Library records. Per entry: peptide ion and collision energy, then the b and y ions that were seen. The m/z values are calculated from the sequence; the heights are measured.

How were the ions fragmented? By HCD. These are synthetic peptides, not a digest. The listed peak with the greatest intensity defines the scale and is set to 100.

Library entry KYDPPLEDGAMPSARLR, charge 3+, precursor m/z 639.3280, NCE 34
175.119 45 y1
288.203 10 y2
292.166 5 b2
350.217 8 y6(2+)
407.193 24 b3
479.766 31 y9(2+)
537.280 7 y10(2+)
601.801 6 y11(2+)
658.343 5 y12(2+)
699.426 11 y6
706.869 34 y13(2+)
755.396 100 y14(2+)
830.466 3 y7
894.441 4 y16(2+)
958.525 11 y9

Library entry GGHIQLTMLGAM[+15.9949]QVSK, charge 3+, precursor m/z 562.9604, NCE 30
147.113 41 y1
234.145 33 y2
252.109 12 b3
333.213 9 y3
365.193 20 b4
461.272 9 y4
493.252 25 b5
606.336 32 b6
608.307 26 y5
679.344 10 y6
707.383 35 b7
736.366 100 y7
838.424 23 b8
849.450 26 y8
980.490 10 y9

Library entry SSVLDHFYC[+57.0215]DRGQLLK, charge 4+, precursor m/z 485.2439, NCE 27
147.113 16 y1
175.071 17 b2
187.144 1 y3(2+)
260.197 4 y2
274.140 1 b3
357.735 1 y6(2+)
415.248 1 y7(2+)
479.575 10 y11(3+)
495.263 2 y8(2+)
517.917 12 y12(3+)
555.612 62 y13(3+)
576.795 7 y9(2+)
588.635 100 y14(3+)
617.645 39 y15(3+)
650.329 15 y10(2+)
718.859 8 y11(2+)
719.314 7 b12(2+)
776.372 15 y12(2+)
783.344 2 b13(2+)
832.914 5 y13(2+)

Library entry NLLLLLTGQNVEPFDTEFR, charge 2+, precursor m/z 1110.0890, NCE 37
175.119 21 y1
228.134 52 b2
322.187 27 y2
341.218 100 b3
454.302 23 b4
552.278 53 y4
911.426 56 y7
1040.468 16 y8
1438.660 18 y12
1539.707 27 y13
1652.792 19 y14

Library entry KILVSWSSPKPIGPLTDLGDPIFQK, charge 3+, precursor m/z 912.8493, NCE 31
147.113 14 y1
242.186 11 b2
268.166 6 y4(2+)
275.171 15 y2
355.270 11 b3
422.240 37 y3
454.339 15 b4
541.371 6 b5
612.361 3 b11(2+)
632.377 100 y5
672.364 5 y12(2+)
727.450 9 b6
802.482 4 b15(2+)
804.425 16 y7
805.943 13 y15(2+)
814.482 4 b7
901.514 14 b8
910.519 11 b17(2+)
917.509 16 y8
918.517 11 y17(2+)
962.033 3 y18(2+)
967.062 4 b18(2+)
1005.549 8 y19(2+)
1032.536 13 y9
1053.086 14 b20(2+)
1098.589 5 y20(2+)
1101.612 4 b21(2+)
1126.662 10 b10
1133.584 16 y10
1142.105 18 y21(2+)
1191.639 11 y22(2+)
1246.668 4 y11
1248.181 13 y23(2+)
1343.721 13 y12
1393.820 4 b13
1400.742 16 y13
1513.826 4 y14
1610.879 16 y15